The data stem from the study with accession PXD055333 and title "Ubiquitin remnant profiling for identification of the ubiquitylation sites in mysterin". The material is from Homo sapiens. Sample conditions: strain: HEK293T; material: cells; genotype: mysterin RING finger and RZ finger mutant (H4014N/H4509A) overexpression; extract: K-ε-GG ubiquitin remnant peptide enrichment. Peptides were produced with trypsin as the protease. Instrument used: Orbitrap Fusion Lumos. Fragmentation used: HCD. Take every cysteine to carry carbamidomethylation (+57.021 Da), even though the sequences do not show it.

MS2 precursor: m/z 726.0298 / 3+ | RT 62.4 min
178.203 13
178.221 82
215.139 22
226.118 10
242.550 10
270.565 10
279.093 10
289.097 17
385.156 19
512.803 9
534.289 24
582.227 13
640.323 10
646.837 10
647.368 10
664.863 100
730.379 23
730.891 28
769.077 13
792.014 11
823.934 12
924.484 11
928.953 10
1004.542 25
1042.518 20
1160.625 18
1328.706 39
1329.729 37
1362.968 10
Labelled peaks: 534.289 y5, 647.368 y6 +I, 1004.542 y8 +DK[GG], 1160.625 y10 +GV, 1328.706 y12 +PA, 664.863 y12²⁺, 730.379 y13²⁺ +M, 385.156 b3-H2O, 215.139 a2, 226.118 internal PAG, 289.097 internal CQ
Peptide candidates: {"ELCQSVMPAGVDK[GG]ISTAQK": "high"}
Precursor mass error: +0.5 ppm; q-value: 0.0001; Protein: Nuclear pore complex protein Nup205 (NUP205, Q92621); Location: 1853-1871; Precursor neutral mass: 2175.068 Da; Order not shown by the fragments: E1-V6, P8-A9, G10-V11, D12-K13, S15-K19